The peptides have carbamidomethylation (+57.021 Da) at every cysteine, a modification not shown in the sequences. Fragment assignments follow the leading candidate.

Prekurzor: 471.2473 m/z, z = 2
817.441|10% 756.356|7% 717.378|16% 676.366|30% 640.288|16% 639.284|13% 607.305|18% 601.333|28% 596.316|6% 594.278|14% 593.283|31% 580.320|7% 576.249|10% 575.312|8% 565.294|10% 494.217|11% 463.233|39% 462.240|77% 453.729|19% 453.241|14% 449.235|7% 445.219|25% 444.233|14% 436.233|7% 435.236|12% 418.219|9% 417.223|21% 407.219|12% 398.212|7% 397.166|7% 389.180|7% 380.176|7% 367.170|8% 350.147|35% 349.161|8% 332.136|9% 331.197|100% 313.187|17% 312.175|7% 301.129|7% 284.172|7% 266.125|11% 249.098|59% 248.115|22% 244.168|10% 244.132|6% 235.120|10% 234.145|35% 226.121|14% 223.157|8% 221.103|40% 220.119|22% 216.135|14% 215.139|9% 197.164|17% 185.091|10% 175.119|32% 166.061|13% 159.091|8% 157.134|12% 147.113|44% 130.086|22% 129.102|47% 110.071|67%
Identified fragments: 147.113 y1; 234.145 y2; 331.197 y3; 462.240 y4; 676.366 y6; 407.219 y7++; 266.125 b2; 367.170 b3; 129.102 y1-H2O; 130.086 y1-NH3; 216.135 y2-H2O; 313.187 y3-H2O; 444.233 y4-H2O; 398.212 y7-H2O++; 248.115 b2-H2O; 249.098 b2-NH3; 349.161 b3-H2O; 350.147 b3-NH3; 463.233 b4-NH3; 593.283 b5-H2O; 185.091 internal-PS; 215.139 internal-TI; 110.071 immonium H
Hits:
* QHTIMPSK | near certain
Modified residues: none
Chemical formula: C40H68N12O12S
Calculated monoisotopic mass: 940.4800 Da
Precursor mass error: +0.0 ppm
Explained intensity: 57%
Bonds covered: 7 of 7
Source protein: S-methyl-5'-thioadenosine phosphorylase (MTAP, Q3MHF7)
Protein positions: 64-71
Taxon: Bos taurus

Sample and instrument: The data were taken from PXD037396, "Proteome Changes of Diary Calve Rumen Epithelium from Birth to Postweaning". The sample was obtained from Bos taurus. Experimental condition: strain: Holstein; material: rumen epithelium. The sample was digested using trypsin. MS instrument: Q Exactive HF | fragmentation: HCD.